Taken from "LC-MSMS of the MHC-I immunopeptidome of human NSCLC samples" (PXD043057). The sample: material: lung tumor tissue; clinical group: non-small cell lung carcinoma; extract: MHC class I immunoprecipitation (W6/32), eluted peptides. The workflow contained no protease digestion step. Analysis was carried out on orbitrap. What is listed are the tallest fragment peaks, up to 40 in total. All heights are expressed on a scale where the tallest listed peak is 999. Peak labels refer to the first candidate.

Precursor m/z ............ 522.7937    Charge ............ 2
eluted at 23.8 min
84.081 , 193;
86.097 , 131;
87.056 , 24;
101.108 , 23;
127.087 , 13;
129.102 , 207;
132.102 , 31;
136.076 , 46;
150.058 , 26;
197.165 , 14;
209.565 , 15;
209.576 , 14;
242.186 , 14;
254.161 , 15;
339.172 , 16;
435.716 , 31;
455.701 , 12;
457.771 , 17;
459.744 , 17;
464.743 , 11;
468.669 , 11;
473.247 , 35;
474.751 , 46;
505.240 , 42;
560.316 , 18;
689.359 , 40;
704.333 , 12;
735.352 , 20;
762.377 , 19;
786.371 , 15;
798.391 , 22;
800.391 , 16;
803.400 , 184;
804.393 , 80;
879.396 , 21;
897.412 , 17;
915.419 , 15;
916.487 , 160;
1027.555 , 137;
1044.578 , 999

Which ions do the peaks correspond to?
560.316,y5
689.359,y6 +E
803.400,y7 +N
916.487,y8 +L
242.186,b2 +KL
786.371,y7-NH3
101.108,a1
1044.578,p
84.081,immonium K-NH3
86.097,immonium L/I
87.056,immonium N

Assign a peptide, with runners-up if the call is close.
  KLNENAISR (high, 99%)

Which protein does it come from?
Tripartite motif-containing protein 16 (TRIM16, O95361), residues 188 to 196.

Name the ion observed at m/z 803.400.
That peak, m/z 803.400, is y7: the last 7 residues (NENAISR), charge 1+.

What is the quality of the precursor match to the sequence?
The calculated m/z is 522.7935, so the error is +0.5 ppm.

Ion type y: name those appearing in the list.
y5, y6, y7 and y8.